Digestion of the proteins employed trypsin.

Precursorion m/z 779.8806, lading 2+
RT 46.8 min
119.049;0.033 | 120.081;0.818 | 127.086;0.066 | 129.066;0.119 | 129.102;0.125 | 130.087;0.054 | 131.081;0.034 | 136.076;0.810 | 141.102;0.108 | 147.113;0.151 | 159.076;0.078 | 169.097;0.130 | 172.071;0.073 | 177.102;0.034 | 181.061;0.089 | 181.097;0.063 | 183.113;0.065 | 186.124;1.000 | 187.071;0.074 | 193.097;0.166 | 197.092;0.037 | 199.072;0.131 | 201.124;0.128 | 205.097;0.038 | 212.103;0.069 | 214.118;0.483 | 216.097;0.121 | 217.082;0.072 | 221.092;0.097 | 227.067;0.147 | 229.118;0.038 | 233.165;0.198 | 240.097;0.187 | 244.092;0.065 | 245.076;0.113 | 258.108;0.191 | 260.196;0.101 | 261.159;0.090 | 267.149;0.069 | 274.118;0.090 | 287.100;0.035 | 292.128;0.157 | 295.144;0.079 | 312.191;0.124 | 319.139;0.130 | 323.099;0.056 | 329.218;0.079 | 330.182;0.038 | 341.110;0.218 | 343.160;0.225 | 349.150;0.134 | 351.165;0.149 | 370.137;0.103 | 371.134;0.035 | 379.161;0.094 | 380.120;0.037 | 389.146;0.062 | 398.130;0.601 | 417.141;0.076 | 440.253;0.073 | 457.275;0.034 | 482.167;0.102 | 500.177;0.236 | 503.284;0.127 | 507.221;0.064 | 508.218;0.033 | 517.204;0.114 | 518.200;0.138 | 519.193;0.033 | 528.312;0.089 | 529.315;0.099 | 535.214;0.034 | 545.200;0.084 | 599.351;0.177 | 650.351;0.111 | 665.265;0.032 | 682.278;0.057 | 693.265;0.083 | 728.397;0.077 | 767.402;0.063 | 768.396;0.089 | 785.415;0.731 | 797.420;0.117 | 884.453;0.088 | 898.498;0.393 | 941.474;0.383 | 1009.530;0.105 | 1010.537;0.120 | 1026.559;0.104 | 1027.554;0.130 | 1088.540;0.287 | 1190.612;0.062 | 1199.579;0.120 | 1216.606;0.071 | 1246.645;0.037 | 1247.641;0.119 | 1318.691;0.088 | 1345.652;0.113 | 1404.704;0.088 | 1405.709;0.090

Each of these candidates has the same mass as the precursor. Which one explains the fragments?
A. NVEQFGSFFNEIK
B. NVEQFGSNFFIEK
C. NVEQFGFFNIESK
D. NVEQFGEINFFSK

A, namely NVEQFGSFFNEIK. Matched b and y fragment ions: 12 for A, 9 for B, 8 for C and 8 for D.

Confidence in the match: very high, 99%
Explained peaks: Imm-F (120.08), y1-H2O (129.10), y1-NH3 (130.09), y1 (147.11), a2 (186.12), b2-NH3 (197.09), b2 (214.12), y2 (260.20), internal FGS-H2O (274.12), internal FGS (292.13), b3 (343.16), y4 (503.28), y5 (650.35), y6 (797.42), y7 (884.45), y8 (941.47), y9 (1088.54), y10-NH3 (1199.58), y10 (1216.61), y11 (1345.65)